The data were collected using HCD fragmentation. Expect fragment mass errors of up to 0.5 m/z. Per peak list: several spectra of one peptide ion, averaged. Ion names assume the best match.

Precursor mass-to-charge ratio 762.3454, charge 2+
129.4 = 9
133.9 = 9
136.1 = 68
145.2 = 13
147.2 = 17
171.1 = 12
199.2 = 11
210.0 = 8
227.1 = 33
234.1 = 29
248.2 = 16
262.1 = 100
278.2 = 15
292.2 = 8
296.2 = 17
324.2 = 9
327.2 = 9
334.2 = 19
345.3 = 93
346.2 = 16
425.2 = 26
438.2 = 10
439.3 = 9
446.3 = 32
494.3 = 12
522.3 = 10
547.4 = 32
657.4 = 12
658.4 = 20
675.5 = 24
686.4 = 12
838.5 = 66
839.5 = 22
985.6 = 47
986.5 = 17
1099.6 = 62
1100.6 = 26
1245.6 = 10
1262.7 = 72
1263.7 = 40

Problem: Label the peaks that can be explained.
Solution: y(1) (147.2), y(2) (248.2), y(3) (345.3), y(4) (446.3), y(5) (547.4), y(6) (675.5), y(7) (838.5), y(8) (985.6), y(9) (1099.6), y(10) (1262.7), b(2) (262.1), b(3) (425.2), b(5) (686.4), y(3)-H2O (327.2), y(6)-H2O (657.4), y(10)-NH3 (1245.6), b(4)-NH3 (522.3), a(2) (234.1), y(6)-NH3 or a(5) (658.4), imm(Y) (136.1), y(7) isotope (839.5), y(8) isotope (986.5), y(9) isotope (1100.6), y(10) isotope (1263.7)

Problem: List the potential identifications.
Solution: TC(cam)YNFYQTTPTK (confidence 99%)

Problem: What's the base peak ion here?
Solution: The peak at m/z 262.1 is the ion b(2), which here means the first 2 residues (TC), charge 1+.

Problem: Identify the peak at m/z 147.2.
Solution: Ion: y(1). m/z: 147.2. Corresponds to the last residue (K), charge 1+.

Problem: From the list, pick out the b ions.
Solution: b2, b3 and b5.